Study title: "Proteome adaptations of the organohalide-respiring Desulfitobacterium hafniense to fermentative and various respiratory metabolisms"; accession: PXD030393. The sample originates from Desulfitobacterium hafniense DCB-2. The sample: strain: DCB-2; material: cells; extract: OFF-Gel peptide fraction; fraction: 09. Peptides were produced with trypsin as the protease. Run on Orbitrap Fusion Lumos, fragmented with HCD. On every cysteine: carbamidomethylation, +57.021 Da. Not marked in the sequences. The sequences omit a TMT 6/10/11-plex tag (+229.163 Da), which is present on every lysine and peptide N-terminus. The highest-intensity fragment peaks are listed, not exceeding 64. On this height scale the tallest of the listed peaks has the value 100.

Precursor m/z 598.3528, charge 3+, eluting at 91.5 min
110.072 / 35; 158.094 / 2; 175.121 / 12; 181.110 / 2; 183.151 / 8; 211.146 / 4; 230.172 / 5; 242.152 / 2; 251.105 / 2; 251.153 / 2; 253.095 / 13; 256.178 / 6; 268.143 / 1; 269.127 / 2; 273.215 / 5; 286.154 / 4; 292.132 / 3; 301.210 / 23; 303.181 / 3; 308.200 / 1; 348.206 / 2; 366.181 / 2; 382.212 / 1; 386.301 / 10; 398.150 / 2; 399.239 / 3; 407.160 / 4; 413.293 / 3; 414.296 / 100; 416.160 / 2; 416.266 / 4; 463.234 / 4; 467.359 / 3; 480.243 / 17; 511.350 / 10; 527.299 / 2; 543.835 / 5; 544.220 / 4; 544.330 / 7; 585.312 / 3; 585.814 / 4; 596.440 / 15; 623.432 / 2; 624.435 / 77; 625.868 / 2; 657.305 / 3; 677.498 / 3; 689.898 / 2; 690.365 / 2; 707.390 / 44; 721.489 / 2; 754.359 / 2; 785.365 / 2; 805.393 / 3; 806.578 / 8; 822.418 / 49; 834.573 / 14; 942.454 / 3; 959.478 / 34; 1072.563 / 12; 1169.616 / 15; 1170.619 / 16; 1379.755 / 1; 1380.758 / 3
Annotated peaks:
175.121 y1
303.181 y2
416.266 y3
544.330 y4
707.390 y5
822.418 y6
959.478 y7
480.243 y7^2
1072.563 y8
1169.616 y9
585.312 y9^2
1379.755 y11
301.210 b1
414.296 b2
511.350 b3
624.435 b4
721.489 b5
834.573 b6
543.835 b8^2
158.094 y1-NH3
286.154 y2-NH3
399.239 y3-NH3
527.299 y4-NH3
690.365 y5-NH3
805.393 y6-NH3
942.454 y7-NH3
273.215 a1
386.301 a2
596.440 a4
806.578 a6
183.151 internal-IP-CO
211.146 internal-IP
242.152 internal-QL
251.153 internal-LH
253.095 internal-HD
292.132 internal-YQ
308.200 internal-PLP
348.206 internal-PLH
366.181 internal-LHD
407.160 internal-DYQ
416.160 internal-HDY
463.234 internal-PLHD
544.220 internal-HDYQ
754.359 internal-PLHDYQ
110.072 H immonium
230.172 cleaved tag
585.814 y9^2 isotope
1170.619 y9 isotope
Peptide matches: {"AIPLPLHDYQLQR": "99%"}
Mods: only the fixed ones; Molecular formula: C80[13C]4H134N21[15N]O21; Explained intensity: 94%; Bonds covered: 12 of 12; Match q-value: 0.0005; Protein: Peptidoglycan glycosyltransferase RodA (rodA, B8FUS9); Position in protein: 217-229; Organism: Desulfitobacterium hafniense; Measured neutral mass: 1792.037 Da; Residues the ladder does not order: none